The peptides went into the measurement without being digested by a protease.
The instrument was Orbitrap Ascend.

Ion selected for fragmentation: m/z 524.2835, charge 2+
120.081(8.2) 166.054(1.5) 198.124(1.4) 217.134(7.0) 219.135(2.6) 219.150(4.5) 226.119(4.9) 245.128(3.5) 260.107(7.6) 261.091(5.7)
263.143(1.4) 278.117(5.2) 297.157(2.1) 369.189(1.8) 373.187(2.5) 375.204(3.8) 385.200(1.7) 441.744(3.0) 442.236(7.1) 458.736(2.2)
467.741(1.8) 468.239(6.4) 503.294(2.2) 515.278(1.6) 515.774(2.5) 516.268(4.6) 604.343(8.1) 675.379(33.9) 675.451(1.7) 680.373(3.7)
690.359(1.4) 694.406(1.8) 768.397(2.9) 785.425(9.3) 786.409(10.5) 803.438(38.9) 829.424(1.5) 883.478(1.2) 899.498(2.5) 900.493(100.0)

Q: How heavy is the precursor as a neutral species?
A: Taking the proton mass 1.00728 off the m/z and then multiplying by 2 gives 1046.552 Da.

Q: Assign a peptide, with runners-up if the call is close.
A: FPQATRQSL
Probability correct: 0.99
Alternative assignments: none

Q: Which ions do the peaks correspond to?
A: 219.135 (y2), 503.294 (y4), 604.343 (y5), 675.379 (y6), 803.438 (y7), 900.493 (y8), 245.128 (b2), 373.187 (b3), 458.736 (b8^2+), 785.425 (y7-H2O), 786.409 (y7-NH3), 441.744 (y8-H2O^2+), 442.236 (y8-NH3^2+), 217.134 (a2), 515.278 (prec-H2O^2+), 515.774 (prec-NH3^2+), 198.124 (internal PQ-CO), 226.119 (internal PQ), 297.157 (internal PQA), 120.081 (imm F)

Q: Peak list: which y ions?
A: y2, y4, y5, y6, y7 and y8.

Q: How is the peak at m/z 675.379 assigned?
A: Peak at m/z 675.379, assigned y6: the last 6 residues (ATRQSL), charge 1+.